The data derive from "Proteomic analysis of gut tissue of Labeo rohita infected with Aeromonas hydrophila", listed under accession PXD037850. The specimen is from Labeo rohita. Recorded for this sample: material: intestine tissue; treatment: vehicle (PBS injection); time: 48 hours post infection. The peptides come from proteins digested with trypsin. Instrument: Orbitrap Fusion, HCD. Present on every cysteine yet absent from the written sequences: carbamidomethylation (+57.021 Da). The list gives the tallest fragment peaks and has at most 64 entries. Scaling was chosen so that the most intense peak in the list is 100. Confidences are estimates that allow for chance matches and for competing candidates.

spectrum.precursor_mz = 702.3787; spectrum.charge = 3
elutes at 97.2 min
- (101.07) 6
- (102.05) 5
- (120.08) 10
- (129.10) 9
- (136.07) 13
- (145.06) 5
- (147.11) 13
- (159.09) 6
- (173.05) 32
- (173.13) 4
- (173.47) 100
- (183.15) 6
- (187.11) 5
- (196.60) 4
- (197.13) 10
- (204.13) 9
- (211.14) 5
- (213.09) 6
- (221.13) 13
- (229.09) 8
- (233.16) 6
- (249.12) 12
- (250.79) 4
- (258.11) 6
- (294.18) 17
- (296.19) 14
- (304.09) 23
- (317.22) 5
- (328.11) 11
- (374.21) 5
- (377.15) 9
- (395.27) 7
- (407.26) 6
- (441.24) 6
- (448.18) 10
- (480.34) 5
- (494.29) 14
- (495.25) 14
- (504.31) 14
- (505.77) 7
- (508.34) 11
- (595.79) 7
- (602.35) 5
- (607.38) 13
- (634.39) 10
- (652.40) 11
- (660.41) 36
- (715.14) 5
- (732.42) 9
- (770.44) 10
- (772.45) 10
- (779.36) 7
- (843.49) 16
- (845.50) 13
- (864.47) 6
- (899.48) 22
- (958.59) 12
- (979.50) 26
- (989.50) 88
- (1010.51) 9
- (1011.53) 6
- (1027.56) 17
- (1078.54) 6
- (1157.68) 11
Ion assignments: 147.11 y1 +K, 294.18 y2 +F, 407.26 y3 +I, 204.13 y3²⁺, 494.29 y4 +S, 607.38 y5 +I, 770.44 y6 +Y, 899.48 y7 +E, 197.13 b2 +VP, 296.19 b3 +V, 395.27 b4 +V, 508.34 b5 +L, 652.40 b7 +GS, 864.47 b9 +PD, 979.50 b10 +D, 129.10 y1-H2O, 441.24 y7-H2O²⁺, 1010.51 y8-NH3, 505.77 y8-NH3²⁺, 634.39 b7-H2O, 328.11 int PDD, 101.07 Imm-Q, 102.05 Imm-E, 120.08 Imm-F, 136.07 Imm-Y
What it could be:
* VPVVLGSPDDVQEYISIFK [confident, 99%]
PTMs: none; Theoretical neutral mass: 2104.1092 Da; Matched intensity: 33%; Bond coverage: 14 of 18; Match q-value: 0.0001; Species: Labeo rohita; Stretches of unproven order: V1-P2, G6-S7, P8-D9, V11-Q12